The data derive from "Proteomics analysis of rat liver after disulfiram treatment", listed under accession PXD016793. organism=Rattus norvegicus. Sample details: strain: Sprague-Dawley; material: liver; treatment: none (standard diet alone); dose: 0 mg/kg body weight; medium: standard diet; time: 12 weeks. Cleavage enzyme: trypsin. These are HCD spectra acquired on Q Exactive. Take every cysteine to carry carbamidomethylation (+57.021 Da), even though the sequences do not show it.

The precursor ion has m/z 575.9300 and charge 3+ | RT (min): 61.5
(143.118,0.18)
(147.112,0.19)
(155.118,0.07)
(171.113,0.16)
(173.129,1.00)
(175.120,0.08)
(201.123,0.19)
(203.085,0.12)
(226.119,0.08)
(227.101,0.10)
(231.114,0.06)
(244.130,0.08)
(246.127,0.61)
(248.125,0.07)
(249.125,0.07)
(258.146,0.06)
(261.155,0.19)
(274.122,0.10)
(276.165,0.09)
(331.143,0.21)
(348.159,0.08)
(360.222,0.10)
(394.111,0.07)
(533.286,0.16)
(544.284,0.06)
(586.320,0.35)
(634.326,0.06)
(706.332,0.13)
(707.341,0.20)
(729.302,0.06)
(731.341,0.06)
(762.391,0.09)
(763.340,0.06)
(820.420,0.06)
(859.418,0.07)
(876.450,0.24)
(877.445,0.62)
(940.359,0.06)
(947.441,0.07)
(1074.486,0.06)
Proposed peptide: SIM[Oxidation]MDGKDVM[Oxidation]PEVNK 75% or SIMM[Oxidation]DGKDVM[Oxidation]PEVNK 10% or SIM[Oxidation]M[Oxidation]DGKDVMPEVNK 5%
Localization is not certain.
Protein match: Glucose-6-phosphate isomerase (Gpi, Q6P6V0)
Explained peaks (best match):
ion	m/z
y1	147.112
y2	261.155
y3	360.222
y5	586.320
y8	947.441
y13^2+	763.340
b2	201.123
b3	348.159
y2-NH3	244.130
y13-CH4SO^2+	731.341
a2	173.129
int(M[Oxidation]MD)	394.111